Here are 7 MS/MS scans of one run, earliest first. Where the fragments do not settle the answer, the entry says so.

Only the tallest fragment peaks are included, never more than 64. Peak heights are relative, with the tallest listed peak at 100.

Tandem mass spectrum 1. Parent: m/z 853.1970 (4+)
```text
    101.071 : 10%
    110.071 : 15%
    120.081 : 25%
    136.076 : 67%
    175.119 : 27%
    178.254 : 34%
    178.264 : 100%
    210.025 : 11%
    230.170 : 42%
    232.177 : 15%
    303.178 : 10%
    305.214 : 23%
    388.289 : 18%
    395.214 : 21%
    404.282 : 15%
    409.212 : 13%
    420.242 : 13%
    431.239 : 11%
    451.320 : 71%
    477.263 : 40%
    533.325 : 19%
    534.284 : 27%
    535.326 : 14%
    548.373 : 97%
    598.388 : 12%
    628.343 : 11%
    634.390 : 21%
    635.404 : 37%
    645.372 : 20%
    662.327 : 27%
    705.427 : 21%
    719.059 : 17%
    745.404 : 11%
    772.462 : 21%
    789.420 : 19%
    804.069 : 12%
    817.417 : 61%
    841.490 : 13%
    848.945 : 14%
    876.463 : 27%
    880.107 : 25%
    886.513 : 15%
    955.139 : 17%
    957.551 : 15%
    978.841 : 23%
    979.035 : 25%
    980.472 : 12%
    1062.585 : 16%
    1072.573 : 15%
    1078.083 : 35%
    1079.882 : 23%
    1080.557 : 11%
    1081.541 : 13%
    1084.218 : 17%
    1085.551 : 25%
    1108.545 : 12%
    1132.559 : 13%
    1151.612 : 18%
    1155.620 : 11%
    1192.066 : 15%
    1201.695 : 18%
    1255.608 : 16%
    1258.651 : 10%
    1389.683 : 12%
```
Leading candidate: (tmtpro)-GDGPWYQFPTPEK(tmtpro)EFIDHSPK(tmtpro) with a sodium ion in place of a proton (+21.982 Da); the site is not settled (prob. 90%)
Protein: NADH dehydrogenase [ubiquinone] 1 beta subcomplex subunit 5, mitochondrial (Ndufb5, Q9CQH3)
What each peak is: 101.071 imm. Q | 110.071 imm. H | 120.081 imm. F | 136.076 imm. Y | 305.214 cleaved tag | 451.320 y1 | 477.263 b2 | 534.284 b3 | 548.373 y2 | 635.404 y3 | 719.059 y13^3 | 772.462 y4 | 789.420 a5 | 817.417 b5 | 848.945 precursor-NH3^4 | 979.035 y11^2 | 980.472 b6 | 1078.083 y13^2 | 1108.545 b7 | 1151.612 y14^2 | 1255.608 b8

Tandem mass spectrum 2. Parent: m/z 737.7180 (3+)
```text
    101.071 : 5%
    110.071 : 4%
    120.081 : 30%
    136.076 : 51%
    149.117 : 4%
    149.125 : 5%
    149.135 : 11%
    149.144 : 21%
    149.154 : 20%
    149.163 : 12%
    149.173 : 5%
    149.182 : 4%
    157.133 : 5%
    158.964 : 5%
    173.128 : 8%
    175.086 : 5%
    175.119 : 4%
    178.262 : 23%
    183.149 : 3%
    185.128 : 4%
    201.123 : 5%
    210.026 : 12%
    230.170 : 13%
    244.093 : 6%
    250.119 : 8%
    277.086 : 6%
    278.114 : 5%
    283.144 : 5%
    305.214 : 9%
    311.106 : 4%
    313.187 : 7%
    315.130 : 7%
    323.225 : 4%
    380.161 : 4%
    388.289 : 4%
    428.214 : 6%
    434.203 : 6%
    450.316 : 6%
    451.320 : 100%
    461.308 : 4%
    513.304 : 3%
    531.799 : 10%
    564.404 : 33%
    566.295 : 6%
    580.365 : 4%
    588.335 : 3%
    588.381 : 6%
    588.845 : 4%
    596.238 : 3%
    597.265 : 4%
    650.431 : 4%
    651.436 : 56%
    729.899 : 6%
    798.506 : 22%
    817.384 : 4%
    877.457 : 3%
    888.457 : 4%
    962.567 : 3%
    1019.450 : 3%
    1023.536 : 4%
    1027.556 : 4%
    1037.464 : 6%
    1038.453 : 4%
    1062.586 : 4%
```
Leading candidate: IAQDLEM(ox)YGVNYFSIK(tmtpro) (prob. 99%)
Calculated monoisotopic mass: 2210.1254 Da
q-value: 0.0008
Protein: Moesin (Msn, P26041)
What each peak is: 101.071 imm. Q | 120.081 imm. F | 136.076 imm. Y | 157.133 a2 | 173.128 int(SI-CO) | 185.128 b2 | 201.123 int(SI) | 244.093 int(QD) | 250.119 int(NY-CO) | 277.086 int(EM(ox)) | 278.114 int(NY) | 305.214 cleaved tag | 311.106 int(M(ox)Y) | 313.187 b3 | 315.130 int(AQD) | 428.214 b4 | 434.203 int(YGVN) | 451.320 y1 | 564.404 y2 | 651.436 y3 | 798.506 y4 | 817.384 b7 | 1019.450 b9-H2O | 1037.464 b9

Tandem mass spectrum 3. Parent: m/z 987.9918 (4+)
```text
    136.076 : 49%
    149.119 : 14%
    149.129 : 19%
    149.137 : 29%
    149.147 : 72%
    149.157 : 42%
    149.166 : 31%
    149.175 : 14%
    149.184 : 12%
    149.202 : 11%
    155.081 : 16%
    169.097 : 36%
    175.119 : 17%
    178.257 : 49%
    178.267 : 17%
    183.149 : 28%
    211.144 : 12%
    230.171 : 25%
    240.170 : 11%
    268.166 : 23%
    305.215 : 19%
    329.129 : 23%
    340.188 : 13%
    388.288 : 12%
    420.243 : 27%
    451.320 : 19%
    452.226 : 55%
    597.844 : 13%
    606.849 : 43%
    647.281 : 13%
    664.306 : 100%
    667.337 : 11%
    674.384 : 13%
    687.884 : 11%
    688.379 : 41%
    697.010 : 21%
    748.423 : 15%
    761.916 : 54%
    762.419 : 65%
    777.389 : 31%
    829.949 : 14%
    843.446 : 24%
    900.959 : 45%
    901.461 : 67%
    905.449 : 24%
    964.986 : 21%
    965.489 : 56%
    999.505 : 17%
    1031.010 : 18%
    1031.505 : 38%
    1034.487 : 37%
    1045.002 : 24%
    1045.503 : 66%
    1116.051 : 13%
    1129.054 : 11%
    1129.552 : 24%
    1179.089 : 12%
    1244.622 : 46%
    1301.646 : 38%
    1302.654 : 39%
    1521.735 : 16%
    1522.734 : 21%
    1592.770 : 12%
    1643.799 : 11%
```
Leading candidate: (tmtpro)-DIC(cam)SK(tmtpro)YFYDQC(cam)PAVAGYGPIEQLPDYNR selected as M+1 (prob. 98%)
Calculated monoisotopic mass: 3946.9155 Da
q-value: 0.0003
Protein: Cytochrome b-c1 complex subunit 1, mitochondrial (Uqcrc1, Q9CZ13)
What each peak is: 136.076 imm. Y | 155.081 int(GP) | 169.097 int(PA) | 175.119 y1 | 183.149 int(PI-CO) | 211.144 int(PI) | 268.166 int(PAV) | 305.215 cleaved tag | 329.129 int(C(cam)PA) | 340.188 int(PIE) | 420.243 b1 | 452.226 y3 | 597.844 b5-H2O^2 | 606.849 b5^2 | 647.281 y5-NH3 | 664.306 y5 | 688.379 b6^2 | 761.916 b7^2 | 762.419 b7^2 M+1 | 777.389 y6 | 843.446 b8^2 | 900.959 b9^2 | 901.461 b9^2 M+1 | 905.449 y7 | 964.986 b10^2 | 965.489 b10^2 M+1 | 1034.487 y8 | 1045.002 b11^2 | 1045.503 b11^2 M+1 | 1129.054 b13^2 | 1129.552 b13^2 M+1 | 1244.622 y10 | 1301.646 y11 | 1302.654 y11 M+1 | 1521.735 y13 | 1522.734 y13 M+1 | 1592.770 y14

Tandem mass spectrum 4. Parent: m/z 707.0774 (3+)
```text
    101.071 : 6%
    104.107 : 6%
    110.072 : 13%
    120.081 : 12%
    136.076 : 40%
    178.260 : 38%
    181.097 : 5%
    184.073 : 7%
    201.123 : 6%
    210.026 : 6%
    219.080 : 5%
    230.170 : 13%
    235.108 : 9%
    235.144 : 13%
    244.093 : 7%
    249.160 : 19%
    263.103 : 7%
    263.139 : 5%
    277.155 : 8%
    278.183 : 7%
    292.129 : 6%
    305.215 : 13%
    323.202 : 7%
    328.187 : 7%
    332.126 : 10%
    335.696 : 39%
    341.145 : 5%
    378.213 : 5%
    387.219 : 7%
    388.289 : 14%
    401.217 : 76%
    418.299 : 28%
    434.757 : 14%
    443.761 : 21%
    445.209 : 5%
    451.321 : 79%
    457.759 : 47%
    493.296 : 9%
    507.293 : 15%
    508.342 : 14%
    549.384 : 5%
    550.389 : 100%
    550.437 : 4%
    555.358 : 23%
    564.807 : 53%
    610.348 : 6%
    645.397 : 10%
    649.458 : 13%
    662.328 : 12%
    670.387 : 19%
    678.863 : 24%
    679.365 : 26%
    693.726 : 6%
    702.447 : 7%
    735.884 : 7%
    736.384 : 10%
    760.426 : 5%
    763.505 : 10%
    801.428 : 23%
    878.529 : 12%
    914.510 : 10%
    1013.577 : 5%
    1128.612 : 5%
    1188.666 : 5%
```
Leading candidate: (tmtpro)-LHN(deam)MIVDLDNVVK(tmtpro) (prob. 99%)
Calculated monoisotopic mass: 2118.2004 Da
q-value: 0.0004
Protein: MICOS complex subunit Mic60 (Immt, Q8CAQ8)
What each peak is: 110.072 imm. H | 278.183 b2^2 | 305.215 cleaved tag | 328.187 int(IVD) | 335.696 b3^2 | 401.217 b4^2 | 418.299 b1 | 451.321 y1 | 457.759 b5^2 | 507.293 b6^2 | 550.389 y2 | 555.358 b2 | 564.807 b7^2 | 649.458 y3 | 670.387 b3 | 678.863 b9^2 | 679.365 b9^2 M+1 | 735.884 b10^2 | 736.384 b10^2 M+1 | 763.505 y4 | 801.428 b4 | 878.529 y5 | 914.510 b5 | 1013.577 b6 | 1128.612 b7

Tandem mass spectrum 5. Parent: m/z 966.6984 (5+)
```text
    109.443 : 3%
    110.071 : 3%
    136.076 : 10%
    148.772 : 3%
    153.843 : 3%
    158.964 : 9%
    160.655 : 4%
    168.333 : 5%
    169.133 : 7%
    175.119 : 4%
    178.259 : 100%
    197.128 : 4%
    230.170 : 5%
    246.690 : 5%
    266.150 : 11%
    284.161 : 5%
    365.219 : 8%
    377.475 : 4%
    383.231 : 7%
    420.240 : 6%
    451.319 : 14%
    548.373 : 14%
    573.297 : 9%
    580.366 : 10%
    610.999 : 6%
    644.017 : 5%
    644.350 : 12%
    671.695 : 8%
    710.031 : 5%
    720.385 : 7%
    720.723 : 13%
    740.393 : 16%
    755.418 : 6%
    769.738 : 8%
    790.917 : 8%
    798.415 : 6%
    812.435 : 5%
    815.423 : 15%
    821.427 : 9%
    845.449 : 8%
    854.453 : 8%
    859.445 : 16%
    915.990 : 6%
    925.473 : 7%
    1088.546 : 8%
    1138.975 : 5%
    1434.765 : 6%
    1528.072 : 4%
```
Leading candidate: (tmtpro)-DHEK(tmtpro)DAFEHIVTQFSSVPVSVVSDSYDIYNAC(cam)EK(tmtpro) selected as M+1 (prob. 85%)
Calculated monoisotopic mass: 4827.4160 Da
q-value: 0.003
Protein: Nicotinamide phosphoribosyltransferase (Nampt, Q99KQ4)
What each peak is: 110.071 imm. H | 136.076 imm. Y | 266.150 int(SVP-H2O) | 284.161 int(SVP) | 383.231 int(SVPV) | 420.240 b1 | 451.319 y1 | 573.297 b9^3 | 580.366 y2 | 610.999 b10^3 | 644.017 b11^3 | 644.350 b6-NH3^2 | 720.385 b13^3 | 720.723 b13^3 M+1 | 740.393 y3 | 790.917 b8^2 | 798.415 b15^3 | 859.445 b9^2 | 915.990 b10^2 | 925.473 y5 | 1088.546 y6 | 1434.765 b7-NH3

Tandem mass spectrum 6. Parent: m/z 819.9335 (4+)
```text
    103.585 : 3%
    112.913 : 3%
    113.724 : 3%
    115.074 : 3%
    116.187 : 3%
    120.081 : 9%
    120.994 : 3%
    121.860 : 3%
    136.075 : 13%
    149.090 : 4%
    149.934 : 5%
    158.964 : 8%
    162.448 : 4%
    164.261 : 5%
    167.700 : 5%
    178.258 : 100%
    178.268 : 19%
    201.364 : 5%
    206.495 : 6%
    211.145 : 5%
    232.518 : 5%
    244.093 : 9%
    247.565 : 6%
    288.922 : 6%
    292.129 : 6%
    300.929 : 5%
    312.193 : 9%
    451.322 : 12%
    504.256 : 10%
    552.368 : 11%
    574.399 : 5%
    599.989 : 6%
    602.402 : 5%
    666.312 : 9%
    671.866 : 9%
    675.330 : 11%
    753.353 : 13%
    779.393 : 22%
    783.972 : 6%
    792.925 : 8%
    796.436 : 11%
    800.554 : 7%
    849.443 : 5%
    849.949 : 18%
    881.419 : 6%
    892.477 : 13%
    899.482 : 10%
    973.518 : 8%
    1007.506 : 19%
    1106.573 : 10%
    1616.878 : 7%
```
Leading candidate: (tmtpro)-VK(tmtpro)DM(ox)EDLENVFYQMIDETK(tmtpro) selected as M+1 (prob. 90%)
Calculated monoisotopic mass: 3274.6923 Da
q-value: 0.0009
What each peak is: 120.081 imm. F | 136.075 imm. Y | 451.322 y1 | 552.368 y2 | 671.866 b6^2 | 792.925 b8^2 | 796.436 y4 | 849.949 b9^2 | 899.482 b10^2

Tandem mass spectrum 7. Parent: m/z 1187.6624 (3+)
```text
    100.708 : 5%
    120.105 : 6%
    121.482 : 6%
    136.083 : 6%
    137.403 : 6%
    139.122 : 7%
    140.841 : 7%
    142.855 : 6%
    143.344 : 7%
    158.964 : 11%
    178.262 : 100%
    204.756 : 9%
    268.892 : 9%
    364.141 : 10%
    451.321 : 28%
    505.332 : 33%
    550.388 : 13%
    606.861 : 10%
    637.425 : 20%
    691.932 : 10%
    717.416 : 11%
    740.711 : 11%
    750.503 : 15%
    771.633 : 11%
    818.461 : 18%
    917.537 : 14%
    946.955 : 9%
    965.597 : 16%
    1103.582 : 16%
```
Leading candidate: (tmtpro)-SIPDTVGELQAIELN(deam)LNQNQISQLSVK(tmtpro) (prob. 25%); alternatively (tmtpro)-SIPDTVGELQAIELNLN(deam)QNQISQLSVK(tmtpro) (prob. 25%); alternatively (tmtpro)-SIPDTVGELQAIELNLNQN(deam)QISQLSVK(tmtpro) (prob. 20%); alternatively (tmtpro)-SIPDTVGELQAIELNLNQ(deam)NQISQLSVK(tmtpro) (prob. 5%)
What each peak is, taking the likeliest candidate: 451.321 y1 | 505.332 b2 | 550.388 y2 | 637.425 y3 | 717.416 b4 | 750.503 y4 | 818.461 b5 | 917.537 b6 | 965.597 y6 | 1103.582 b8

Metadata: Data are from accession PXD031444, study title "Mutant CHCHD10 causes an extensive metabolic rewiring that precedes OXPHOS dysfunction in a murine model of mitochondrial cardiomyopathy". The sample was taken from Mus musculus. The sample: material: heart. The peptides result from digestion with trypsin. Acquisition: HCD on Orbitrap Fusion Lumos.